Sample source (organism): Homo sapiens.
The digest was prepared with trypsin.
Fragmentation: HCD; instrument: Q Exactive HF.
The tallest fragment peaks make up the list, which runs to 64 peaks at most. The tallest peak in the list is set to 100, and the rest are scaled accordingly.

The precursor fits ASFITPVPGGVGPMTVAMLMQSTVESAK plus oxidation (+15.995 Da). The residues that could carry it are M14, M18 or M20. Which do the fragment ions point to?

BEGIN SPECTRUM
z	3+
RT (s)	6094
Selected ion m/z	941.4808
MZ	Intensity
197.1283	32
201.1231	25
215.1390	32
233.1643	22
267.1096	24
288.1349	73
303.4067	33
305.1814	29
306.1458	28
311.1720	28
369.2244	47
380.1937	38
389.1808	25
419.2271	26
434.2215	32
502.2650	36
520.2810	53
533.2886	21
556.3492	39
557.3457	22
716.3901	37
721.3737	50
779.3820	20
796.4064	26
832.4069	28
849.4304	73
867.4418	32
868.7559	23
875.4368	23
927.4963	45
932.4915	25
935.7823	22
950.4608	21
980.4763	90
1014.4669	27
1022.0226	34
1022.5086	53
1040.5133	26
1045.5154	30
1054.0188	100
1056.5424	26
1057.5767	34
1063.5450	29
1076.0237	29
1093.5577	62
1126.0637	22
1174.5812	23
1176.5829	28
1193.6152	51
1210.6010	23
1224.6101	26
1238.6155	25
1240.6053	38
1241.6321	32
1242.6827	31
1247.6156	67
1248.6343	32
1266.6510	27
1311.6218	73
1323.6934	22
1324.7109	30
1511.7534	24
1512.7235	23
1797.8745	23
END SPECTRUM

The site is M18, that is, ASFITPVPGGVGPMTVAM[Oxidation]LMQSTVESAK. What is seen for y9 at 980.4763 and y10 at 1093.5577 fits M18 and does not fit M20. What is seen for y11 at 1240.6053, y12 at 1311.6218 and y14 at 1511.7534 fits M18 and does not fit M14.

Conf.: firm
Assignments: y3 at 305.1814, y4 at 434.2215, y5 at 533.2886, y7 at 721.3737, y8 at 849.4304, y9 at 980.4763, y10 at 1093.5577, y11 at 1240.6053, y12 at 1311.6218, y14 at 1511.7534, y21^2 at 1054.0188, b3 at 306.1458, b4 at 419.2271, b5 at 520.2810, b7 at 716.3901, b10 at 927.4963, y2-NH3 at 201.1231, y8-NH3 at 832.4069, y21-CH4SO^2 at 1022.0226, y21-NH3^2 at 1045.5154, y24-H2O^2 at 1193.6152, y26-H2O^2 at 1323.6934, b3-H2O at 288.1349, b5-H2O at 502.2650, p-NH3^3 at 935.7823, int(PV) at 197.1283, int(IT) at 215.1390, int(VPGG) at 311.1720